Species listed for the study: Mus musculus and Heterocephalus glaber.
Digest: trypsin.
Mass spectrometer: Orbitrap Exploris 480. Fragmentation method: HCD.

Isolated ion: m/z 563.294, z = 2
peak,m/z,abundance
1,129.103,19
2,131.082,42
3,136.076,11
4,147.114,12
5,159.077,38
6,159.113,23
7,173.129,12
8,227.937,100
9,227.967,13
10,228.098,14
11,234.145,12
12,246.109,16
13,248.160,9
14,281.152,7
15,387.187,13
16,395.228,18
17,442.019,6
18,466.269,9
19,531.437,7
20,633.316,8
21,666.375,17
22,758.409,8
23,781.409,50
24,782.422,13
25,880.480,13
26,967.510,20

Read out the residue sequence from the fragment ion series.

The precursor is at m/z 563.294, its charge is 2+, and its neutral mass is 1124.573 Da.

y-ion series, C-terminus onward, starting at 19.018 (water plus a proton):
y1 147.114: +128.096 = K
y2 248.160: +101.046 = T
y3 395.228: +147.068 = F
y4 466.269: +71.041 = A
y6 666.375: +200.106 = a gap that fits L/I + S, or T + V (order open)
y7 781.409: +115.034 = D
y8 880.480: +99.071 = V
y9 967.510: +87.030 = S
Step from the final y ion to the whole peptide (MH+): 158.07 = a gap that fits A + S, or G + T (order open)

Beginning at a proton (1.007), read the b ions from the N-terminus:
b2 159.077: +158.070 = a gap that fits A + S, or G + T (order open)
b3 246.109: +87.032 = S

Sequence with mass gaps: <158.070>SVD<200.106>AFTK.

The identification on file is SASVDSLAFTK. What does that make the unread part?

SA accounts for the 158.070 gap (calc. 158.069).
SL accounts for the 200.106 gap (calc. 200.116).
Peptide mass: 1124.571 Da (calculated).

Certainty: secure
Assignments: y1-18 at 129.10, a2 at 131.08, y1 at 147.11, b2 at 159.08, b3-18 at 228.10, b3 at 246.11, y2 at 248.16, internal DSLA at 387.19, y3 at 395.23, y4 at 466.27, y6 at 666.38, y7 at 781.41, y8 at 880.48, y9 at 967.51